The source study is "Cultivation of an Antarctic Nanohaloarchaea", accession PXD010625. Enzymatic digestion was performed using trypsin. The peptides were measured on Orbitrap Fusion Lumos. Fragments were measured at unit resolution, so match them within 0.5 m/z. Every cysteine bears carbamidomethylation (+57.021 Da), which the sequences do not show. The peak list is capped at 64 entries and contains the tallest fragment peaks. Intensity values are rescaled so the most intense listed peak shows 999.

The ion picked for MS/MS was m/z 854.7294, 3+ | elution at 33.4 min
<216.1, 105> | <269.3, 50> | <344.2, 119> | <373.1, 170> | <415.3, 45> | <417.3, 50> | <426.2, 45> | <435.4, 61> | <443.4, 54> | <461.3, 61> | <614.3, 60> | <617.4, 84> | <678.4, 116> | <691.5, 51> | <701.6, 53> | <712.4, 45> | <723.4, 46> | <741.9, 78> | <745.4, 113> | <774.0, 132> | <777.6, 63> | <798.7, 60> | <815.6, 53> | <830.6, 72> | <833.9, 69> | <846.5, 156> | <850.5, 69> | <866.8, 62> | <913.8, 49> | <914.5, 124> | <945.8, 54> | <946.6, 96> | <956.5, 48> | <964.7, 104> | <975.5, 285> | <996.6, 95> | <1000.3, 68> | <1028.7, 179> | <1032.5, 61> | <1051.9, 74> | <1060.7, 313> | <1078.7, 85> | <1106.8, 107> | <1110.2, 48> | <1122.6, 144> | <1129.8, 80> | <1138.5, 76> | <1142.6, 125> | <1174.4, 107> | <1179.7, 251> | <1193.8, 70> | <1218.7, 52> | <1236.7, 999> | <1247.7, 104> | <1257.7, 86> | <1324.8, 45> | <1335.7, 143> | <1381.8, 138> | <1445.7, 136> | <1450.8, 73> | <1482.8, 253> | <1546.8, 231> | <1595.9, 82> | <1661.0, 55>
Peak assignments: 435.4 is y3 | 678.4 is y5 | 777.6 is y6 | 914.5 is y7 | 1142.6 is y9 | 1257.7 is y10 | 1445.7 is y12 | 723.4 is y12++ | 1546.8 is y13 | 774.0 is y13++ | 830.6 is y14++ | 996.6 is y17++ | 1060.7 is y19++ | 1110.2 is y20++ | 1138.5 is y21++ | 1174.4 is y22++ | 216.1 is b2 | 344.2 is b4 | 443.4 is b5 | 417.3 is y3-H2O | 1129.8 is y21-H2O++ | 426.2 is b5-NH3 | 415.3 is a5
Peptide matches:
- NTAGVGATCAITGMDLDHVQDLM[+15.9949]R, probability 99%
PTMs: oxidation on M23
Elemental formula: C103H172N32O38S3
Cleavages seen: 14 of 23
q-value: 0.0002
Precursor neutral mass: 2561.166 Da
Order taken from the database: N1-T2, G6-A7, T8-A10, G13-M14, L16-D17, Q20-D21, L22-R24